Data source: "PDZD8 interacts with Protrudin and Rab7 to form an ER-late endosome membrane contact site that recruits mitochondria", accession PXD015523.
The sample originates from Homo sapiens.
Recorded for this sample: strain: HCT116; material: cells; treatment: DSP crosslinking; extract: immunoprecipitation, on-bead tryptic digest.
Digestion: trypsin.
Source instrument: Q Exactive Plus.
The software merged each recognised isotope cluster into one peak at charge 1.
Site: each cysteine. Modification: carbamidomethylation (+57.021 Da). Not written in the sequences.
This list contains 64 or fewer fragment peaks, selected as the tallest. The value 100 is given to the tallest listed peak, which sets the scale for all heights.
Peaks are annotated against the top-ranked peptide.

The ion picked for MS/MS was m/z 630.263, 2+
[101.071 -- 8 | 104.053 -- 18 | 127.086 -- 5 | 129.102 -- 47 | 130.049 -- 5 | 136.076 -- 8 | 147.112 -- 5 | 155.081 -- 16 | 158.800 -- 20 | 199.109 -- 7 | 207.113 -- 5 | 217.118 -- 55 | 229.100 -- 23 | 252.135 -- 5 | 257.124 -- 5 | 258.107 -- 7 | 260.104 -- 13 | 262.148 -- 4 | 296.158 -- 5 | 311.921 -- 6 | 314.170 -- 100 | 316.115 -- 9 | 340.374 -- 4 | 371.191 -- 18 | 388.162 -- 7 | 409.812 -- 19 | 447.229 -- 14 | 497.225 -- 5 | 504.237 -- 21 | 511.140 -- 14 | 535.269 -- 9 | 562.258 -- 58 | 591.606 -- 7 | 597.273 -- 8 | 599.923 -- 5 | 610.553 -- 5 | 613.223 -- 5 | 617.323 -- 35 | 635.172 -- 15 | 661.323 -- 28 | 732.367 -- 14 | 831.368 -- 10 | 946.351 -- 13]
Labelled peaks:
- y2 +PT, 217.12
- y3 +P, 314.17
- y4 +G, 371.19
- b2 +MQ, 260.10
- b3 +Q, 388.16
- b8, 946.35
- y2-H2O, 199.11
- y3-H2O, 296.16
- internal-GPP, 252.14
- Q immonium, 101.07
- M immonium, 104.05
Possible peptides:
1. MQQEDQEGPPT, 0.99
Mods: none
Calculated monoisotopic mass: 1258.5136 Da
Share of listed intensity explained: 36%
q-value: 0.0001
Source protein: DnaJ homolog subfamily C member 17 (DNAJC17, Q9NVM6)
Protein positions: 294-304
Protein's organism: Homo sapiens